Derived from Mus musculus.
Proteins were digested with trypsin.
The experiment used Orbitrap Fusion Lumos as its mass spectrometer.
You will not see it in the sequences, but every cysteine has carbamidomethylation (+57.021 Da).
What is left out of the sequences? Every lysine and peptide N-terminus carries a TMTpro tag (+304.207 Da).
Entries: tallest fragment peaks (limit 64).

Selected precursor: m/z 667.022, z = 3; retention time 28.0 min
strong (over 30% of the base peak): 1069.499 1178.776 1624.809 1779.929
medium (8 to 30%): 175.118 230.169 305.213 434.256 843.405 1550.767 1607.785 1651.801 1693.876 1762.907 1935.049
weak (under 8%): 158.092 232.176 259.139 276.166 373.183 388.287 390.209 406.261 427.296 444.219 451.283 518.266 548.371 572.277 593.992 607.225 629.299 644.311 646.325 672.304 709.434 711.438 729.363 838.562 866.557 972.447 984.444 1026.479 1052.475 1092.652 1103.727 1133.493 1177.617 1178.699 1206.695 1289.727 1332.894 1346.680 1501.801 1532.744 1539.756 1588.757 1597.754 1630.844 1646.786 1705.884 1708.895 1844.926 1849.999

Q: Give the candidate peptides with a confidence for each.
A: EKPENM[Oxidation]QQNTR [99%]

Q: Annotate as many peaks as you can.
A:
- y1-NH3, 158.092
- y1, 175.118
- y2-NH3, 259.139
- y2, 276.166
- tag ion, 305.213
- y3-NH3, 373.183
- y3, 390.209
- a1, 406.261
- b1, 434.256
- y4, 518.266
- y5-NH3, 629.299
- y5, 646.325
- y6-CH4SO, 729.363
- a2, 838.562
- y7-CH4SO, 843.405
- b2, 866.557
- y8-CH4SO, 972.447
- y9-CH4SO, 1069.499
- b4, 1092.652
- y9, 1133.493
- a5, 1178.699
- b5, 1206.695
- b6-CH4SO, 1289.727
- y10-CH4SO, 1501.801
- b9-H2O, 1705.884

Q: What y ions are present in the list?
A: y1, y2, y3, y4, y5 and y9.